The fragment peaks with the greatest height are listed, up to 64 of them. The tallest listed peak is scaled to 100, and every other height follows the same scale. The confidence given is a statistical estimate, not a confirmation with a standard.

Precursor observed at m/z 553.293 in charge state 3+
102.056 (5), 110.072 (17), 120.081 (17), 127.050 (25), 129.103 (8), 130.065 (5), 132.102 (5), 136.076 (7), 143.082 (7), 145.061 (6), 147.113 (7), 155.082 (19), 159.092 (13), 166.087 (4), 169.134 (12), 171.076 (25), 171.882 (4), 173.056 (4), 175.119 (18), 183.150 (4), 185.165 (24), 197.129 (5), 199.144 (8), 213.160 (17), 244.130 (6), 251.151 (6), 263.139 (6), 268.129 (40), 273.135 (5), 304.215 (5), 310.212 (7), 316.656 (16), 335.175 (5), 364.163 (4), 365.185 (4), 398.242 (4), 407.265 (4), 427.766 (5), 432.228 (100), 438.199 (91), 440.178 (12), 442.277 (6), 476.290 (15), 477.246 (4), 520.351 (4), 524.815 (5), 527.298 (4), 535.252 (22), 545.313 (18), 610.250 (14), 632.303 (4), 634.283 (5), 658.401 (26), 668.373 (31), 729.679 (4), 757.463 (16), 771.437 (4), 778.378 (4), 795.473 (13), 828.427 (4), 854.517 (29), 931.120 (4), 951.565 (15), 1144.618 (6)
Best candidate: GDP(+15.99)GPP(+15.99)GPPPVILPGMK
Estimated confidence: leaning
Not ruled out: none
Ion assignments: 147.113 is y(1)+; 335.175 is y(3)+; 432.228 is y(4)+; 545.313 is y(5)+; 658.401 is y(6)+; 757.463 is y(7)+; 854.517 is y(8)+; 427.766 is y(8)++; 951.565 is y(9)+; 476.290 is y(9)++; 524.815 is y(10)++; 173.056 is b(2)+; 440.178 is b(5)+; 610.250 is b(7)+; 129.103 is y(1)-H2O+; 145.061 is a(2)+; 268.129 is int(P(+15.99)GP); 310.212 is int(PVI); 365.185 is int(PP(+15.99)GP); 407.265 is int(PPVI); 438.199 is int(P(+15.99)GPP(+15.99)G); 520.351 is int(PPVIL); 535.252 is int(P(+15.99)GPP(+15.99)GP)

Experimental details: Species of origin: Homo sapiens. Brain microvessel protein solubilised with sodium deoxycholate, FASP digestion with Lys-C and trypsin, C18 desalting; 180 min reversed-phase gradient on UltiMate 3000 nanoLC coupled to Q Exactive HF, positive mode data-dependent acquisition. Sample conditions: material: brain microvessels; extract: tryptic peptides (FASP). Proteolysis: trypsin. Instrument = Q Exactive HF; fragmentation = HCD.